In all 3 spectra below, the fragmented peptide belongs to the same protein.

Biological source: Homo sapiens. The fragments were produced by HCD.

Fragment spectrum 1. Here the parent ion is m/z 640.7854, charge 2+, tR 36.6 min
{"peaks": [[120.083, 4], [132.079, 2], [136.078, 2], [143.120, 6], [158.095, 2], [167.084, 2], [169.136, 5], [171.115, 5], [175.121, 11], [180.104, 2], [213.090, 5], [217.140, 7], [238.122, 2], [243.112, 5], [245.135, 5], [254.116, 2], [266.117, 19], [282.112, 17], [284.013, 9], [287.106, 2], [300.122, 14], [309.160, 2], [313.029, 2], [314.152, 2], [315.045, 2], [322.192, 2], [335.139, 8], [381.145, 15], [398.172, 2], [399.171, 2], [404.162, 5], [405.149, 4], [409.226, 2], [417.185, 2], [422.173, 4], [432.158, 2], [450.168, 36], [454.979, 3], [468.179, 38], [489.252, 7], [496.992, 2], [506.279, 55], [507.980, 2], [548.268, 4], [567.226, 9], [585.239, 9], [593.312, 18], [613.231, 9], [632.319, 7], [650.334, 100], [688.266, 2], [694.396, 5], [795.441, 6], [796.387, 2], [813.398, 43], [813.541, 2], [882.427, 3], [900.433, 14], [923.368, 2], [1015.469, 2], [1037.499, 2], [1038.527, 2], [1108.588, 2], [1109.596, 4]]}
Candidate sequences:
1. [Gln->pyro-Glu]-QGPDSYGSPSFR - 0.99
Matched peaks: immonium F 120.083, immonium Y 136.078, y1-NH3 158.095, y1 175.121, int. PD 213.090, a3 238.122, b3 266.117, int. PDS-H2O 282.112, int. PDS 300.122, y2 322.192, b4 381.145, y3 409.226, b5-H2O 450.168, b5 468.179, y4-NH3 489.252, y4 506.279, y5 593.312, b6-H2O 613.231, y6-H2O 632.319, y6 650.334, b7 688.266, y7 813.398, y8-H2O 882.427, y8 900.433, y9 1015.469

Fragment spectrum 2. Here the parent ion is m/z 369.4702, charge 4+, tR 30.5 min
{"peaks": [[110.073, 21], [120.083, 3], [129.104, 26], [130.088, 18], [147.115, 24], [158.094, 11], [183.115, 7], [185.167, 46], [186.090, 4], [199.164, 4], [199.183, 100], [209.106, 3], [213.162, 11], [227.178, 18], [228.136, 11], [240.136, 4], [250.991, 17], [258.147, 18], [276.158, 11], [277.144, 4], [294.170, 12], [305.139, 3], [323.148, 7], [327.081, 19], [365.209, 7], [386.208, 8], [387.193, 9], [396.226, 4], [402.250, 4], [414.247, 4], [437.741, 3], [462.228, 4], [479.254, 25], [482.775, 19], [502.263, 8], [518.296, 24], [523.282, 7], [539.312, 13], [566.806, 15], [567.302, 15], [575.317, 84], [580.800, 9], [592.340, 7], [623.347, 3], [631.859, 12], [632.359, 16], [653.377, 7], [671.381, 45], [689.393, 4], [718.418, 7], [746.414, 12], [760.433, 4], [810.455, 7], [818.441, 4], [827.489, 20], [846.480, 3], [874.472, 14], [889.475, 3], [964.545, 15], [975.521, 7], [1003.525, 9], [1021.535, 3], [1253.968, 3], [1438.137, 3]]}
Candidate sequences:
1. VLINAHRPGLQEK - 0.99
Matched peaks: immonium H 110.073, y1-H2O 129.104, y1-NH3 130.088, y1 147.115, int. NA-CO 158.094, a2 185.167, int. NA 186.090, int. LI-CO 199.183, int. AH 209.106, b2 213.162, int. LI 227.178, int. IN 228.136, y2-H2O 258.147, y2 276.158, int. HR 294.170, int. NAH 323.148, int. AHR 365.209, y3-H2O 386.208, y3-NH3 387.193, int. PGLQ 396.226, y7++ 414.247, int. NAHR 479.254, y8++ 482.775, y9++ 518.296, y10-NH3++ 566.806, y10++ 575.317, y11-NH3++ 623.347, y11++ 631.859, y11++ isotope 632.359, y6 671.381, y7-NH3 810.455, y7 827.489, y8 964.545

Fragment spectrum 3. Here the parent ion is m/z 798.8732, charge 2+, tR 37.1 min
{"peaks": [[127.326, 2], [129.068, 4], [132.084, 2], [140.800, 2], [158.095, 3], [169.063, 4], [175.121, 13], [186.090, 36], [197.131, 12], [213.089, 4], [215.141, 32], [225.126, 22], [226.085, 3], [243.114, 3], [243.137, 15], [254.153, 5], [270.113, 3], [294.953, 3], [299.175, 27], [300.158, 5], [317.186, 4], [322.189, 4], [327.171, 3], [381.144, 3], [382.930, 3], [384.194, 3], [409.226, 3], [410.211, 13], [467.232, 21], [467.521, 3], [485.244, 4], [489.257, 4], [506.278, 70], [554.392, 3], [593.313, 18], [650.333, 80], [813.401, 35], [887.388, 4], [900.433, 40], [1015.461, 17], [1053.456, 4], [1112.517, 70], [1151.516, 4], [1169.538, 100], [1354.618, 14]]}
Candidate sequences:
1. ELGQGPDSYGSPSFR - 0.99
Matched peaks: y1-NH3 158.095, y1 175.121, int. GQ 186.090, int. PD 213.089, a2 215.141, b2-H2O 225.126, int. GQG 243.114, b2 243.137, int. GPD 270.113, int. LGQ 299.175, b3 300.158, y2 322.189, y3 409.226, b4-H2O 410.211, b5-H2O 467.232, b5 485.244, y4-NH3 489.257, y4 506.278, y5 593.313, y6 650.333, y7 813.401, y8 900.433, y9 1015.461, y10 1112.517, y11-H2O 1151.516, y11 1169.538, y13 1354.618

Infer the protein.
Nuclear receptor ROR-gamma (RORC, P51449).

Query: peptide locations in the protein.
ELGQGPDSYGSPSFR (243-257), QGPDSYGSPSFR (246-257), VLINAHRPGLQEK (424-436).

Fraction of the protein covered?
28 of its 518 residues (5%).